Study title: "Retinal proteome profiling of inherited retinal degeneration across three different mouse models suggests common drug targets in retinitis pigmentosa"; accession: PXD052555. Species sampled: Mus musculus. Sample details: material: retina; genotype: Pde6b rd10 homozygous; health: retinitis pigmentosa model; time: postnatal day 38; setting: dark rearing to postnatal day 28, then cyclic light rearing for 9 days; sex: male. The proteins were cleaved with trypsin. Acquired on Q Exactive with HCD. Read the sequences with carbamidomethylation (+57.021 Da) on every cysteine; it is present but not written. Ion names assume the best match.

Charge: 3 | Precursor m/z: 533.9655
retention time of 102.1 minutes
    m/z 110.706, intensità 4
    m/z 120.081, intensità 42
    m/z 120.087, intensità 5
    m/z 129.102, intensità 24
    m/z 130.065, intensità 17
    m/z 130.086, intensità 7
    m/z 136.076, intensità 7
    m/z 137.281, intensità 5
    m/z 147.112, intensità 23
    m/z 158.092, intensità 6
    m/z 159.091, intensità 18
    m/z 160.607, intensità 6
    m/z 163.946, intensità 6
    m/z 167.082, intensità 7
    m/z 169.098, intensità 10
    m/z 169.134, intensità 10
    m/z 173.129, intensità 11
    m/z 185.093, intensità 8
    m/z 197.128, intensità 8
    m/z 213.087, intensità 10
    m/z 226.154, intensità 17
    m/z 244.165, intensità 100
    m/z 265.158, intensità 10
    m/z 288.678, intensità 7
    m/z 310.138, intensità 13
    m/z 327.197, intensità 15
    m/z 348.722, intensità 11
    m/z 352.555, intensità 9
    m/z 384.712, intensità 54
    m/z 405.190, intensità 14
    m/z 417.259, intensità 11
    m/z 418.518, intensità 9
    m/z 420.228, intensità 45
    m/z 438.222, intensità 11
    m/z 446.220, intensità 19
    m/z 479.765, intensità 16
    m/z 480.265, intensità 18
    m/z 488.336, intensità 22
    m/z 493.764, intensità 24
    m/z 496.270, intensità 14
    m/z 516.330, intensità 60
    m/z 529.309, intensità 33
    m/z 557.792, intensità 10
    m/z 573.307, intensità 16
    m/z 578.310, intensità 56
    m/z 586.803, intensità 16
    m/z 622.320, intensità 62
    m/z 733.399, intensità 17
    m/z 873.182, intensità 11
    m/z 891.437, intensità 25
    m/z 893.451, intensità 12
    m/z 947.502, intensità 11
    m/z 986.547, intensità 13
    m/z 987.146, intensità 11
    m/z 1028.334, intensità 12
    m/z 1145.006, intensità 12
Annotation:
120.08	immonium F
129.10	y1-H2O+
130.09	y1-NH3+
147.11	y1+
159.09	immonium W
226.15	y2-H2O+
244.17	y2+
327.20	b5++
384.71	b6++
405.19	int(AFW)
417.26	b3+
420.23	b7++
488.34	a4+
493.76	b8++
516.33	b4+
586.80	b9++
622.32	b10++
947.50	y8+
Ranking:
1. RFLVHDAFWALPK (prob. 0.99)
Molecular formula: C79H114N20O16; Backbone bonds with an ion: 10 of 12; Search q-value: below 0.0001; Stretches of unproven order: R1-L3